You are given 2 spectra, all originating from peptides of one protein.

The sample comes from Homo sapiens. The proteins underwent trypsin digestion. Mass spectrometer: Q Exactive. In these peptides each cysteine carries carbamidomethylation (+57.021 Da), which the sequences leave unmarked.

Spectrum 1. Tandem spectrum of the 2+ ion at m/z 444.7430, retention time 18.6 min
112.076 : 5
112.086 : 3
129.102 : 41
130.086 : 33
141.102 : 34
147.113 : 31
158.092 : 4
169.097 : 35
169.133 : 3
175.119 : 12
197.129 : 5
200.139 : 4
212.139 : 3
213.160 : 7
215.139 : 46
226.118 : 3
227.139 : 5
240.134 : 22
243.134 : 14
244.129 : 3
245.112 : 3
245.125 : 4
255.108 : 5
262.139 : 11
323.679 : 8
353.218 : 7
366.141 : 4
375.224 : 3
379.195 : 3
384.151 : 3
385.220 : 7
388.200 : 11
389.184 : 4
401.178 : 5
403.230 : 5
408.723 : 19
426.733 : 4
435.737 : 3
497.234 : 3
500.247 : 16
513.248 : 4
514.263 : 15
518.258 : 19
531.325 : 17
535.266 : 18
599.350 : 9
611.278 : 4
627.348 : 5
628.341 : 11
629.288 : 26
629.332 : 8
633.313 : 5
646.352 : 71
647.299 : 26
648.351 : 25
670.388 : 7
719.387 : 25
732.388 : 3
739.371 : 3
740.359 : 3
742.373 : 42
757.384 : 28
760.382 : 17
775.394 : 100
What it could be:
1) LEDRLDK (confidence 99%)
Peak identities:
112.076 : 5 n/a
112.086 : 3 R-NH3 immonium
129.102 : 41 y1-H2O
130.086 : 33 y1-NH3
141.102 : 34 n/a
147.113 : 31 y1
158.092 : 4 n/a
169.097 : 35 n/a
169.133 : 3 n/a
175.119 : 12 n/a
197.129 : 5 n/a
200.139 : 4 n/a
212.139 : 3 n/a
213.160 : 7 n/a
215.139 : 46 a2
226.118 : 3 n/a
227.139 : 5 n/a
240.134 : 22 n/a
243.134 : 14 b2
244.129 : 3 y2-H2O
245.112 : 3 y2-NH3
245.125 : 4 n/a
255.108 : 5 n/a
262.139 : 11 y2
323.679 : 8 y5^2+
353.218 : 7 n/a
366.141 : 4 n/a
375.224 : 3 y3
379.195 : 3 y6-H2O^2+
384.151 : 3 n/a
385.220 : 7 int(DRL)
388.200 : 11 y6^2+
389.184 : 4 n/a
401.178 : 5 int(EDR)
403.230 : 5 n/a
408.723 : 19 n/a
426.733 : 4 n/a
435.737 : 3 prec-H2O^2+
497.234 : 3 b4-NH3
500.247 : 16 int(DRLD)
513.248 : 4 n/a
514.263 : 15 b4
518.258 : 19 n/a
531.325 : 17 y4
535.266 : 18 n/a
599.350 : 9 a5
611.278 : 4 n/a
627.348 : 5 b5
628.341 : 11 y5-H2O
629.288 : 26 n/a
629.332 : 8 n/a
633.313 : 5 n/a
646.352 : 71 y5
647.299 : 26 n/a
648.351 : 25 n/a
670.388 : 7 n/a
719.387 : 25 n/a
732.388 : 3 n/a
739.371 : 3 n/a
740.359 : 3 n/a
742.373 : 42 b6
757.384 : 28 y6-H2O
760.382 : 17 n/a
775.394 : 100 y6

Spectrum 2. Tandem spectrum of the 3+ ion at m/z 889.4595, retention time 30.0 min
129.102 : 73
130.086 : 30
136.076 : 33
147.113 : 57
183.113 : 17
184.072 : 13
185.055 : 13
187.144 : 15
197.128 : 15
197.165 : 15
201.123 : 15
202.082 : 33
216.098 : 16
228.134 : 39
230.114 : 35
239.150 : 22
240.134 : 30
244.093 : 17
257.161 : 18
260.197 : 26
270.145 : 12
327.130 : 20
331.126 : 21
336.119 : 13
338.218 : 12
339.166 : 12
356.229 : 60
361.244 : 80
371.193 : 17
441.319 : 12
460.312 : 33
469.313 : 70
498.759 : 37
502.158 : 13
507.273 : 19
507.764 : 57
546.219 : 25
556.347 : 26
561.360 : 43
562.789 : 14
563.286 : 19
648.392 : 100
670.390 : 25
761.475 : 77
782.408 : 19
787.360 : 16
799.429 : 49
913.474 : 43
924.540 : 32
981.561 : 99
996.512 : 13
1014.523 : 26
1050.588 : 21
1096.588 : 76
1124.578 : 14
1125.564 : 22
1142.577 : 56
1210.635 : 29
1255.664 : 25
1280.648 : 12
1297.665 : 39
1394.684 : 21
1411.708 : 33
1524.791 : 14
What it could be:
1) KQVLSNENTQLNSNN[+0.9840]GYLSTVTIK (confidence 99%)
Peak identities:
129.102 : 73 y1-H2O
130.086 : 30 y1-NH3
136.076 : 33 Y immonium
147.113 : 57 y1
183.113 : 17 int(LS-H2O)
184.072 : 13 int(SN-H2O)
185.055 : 13 n/a
187.144 : 15 n/a
197.128 : 15 n/a
197.165 : 15 n/a
201.123 : 15 int(LS)
202.082 : 33 int(SN)
216.098 : 16 int(NT)
228.134 : 39 int(QV)
230.114 : 35 int(TQ)
239.150 : 22 b2-H2O
240.134 : 30 b2-NH3
244.093 : 17 int(NE)
257.161 : 18 b2
260.197 : 26 y2
270.145 : 12 n/a
327.130 : 20 n/a
331.126 : 21 int(SNE)
336.119 : 13 int(N[+0.9840]GY)
338.218 : 12 b3-H2O
339.166 : 12 n/a
356.229 : 60 b3
361.244 : 80 y3
371.193 : 17 n/a
441.319 : 12 a4
460.312 : 33 y4
469.313 : 70 b4
498.759 : 37 b9-H2O^2+
502.158 : 13 n/a
507.273 : 19 n/a
507.764 : 57 b9^2+
546.219 : 25 n/a
556.347 : 26 b5
561.360 : 43 y5
562.789 : 14 b10-H2O^2+
563.286 : 19 b10-H2O^2+ isotope
648.392 : 100 y6
670.390 : 25 b6
761.475 : 77 y7
782.408 : 19 b7-NH3
787.360 : 16 n/a
799.429 : 49 b7
913.474 : 43 b8
924.540 : 32 y8
981.561 : 99 y9
996.512 : 13 b9-H2O
1014.523 : 26 b9
1050.588 : 21 n/a
1096.588 : 76 y10
1124.578 : 14 b10-H2O
1125.564 : 22 n/a
1142.577 : 56 b10
1210.635 : 29 y11
1255.664 : 25 b11
1280.648 : 12 y12-NH3
1297.665 : 39 y12
1394.684 : 21 y13-NH3
1411.708 : 33 y13
1524.791 : 14 y14

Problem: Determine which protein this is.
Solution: Complement C3 (C3, Q2UVX4, Bos taurus).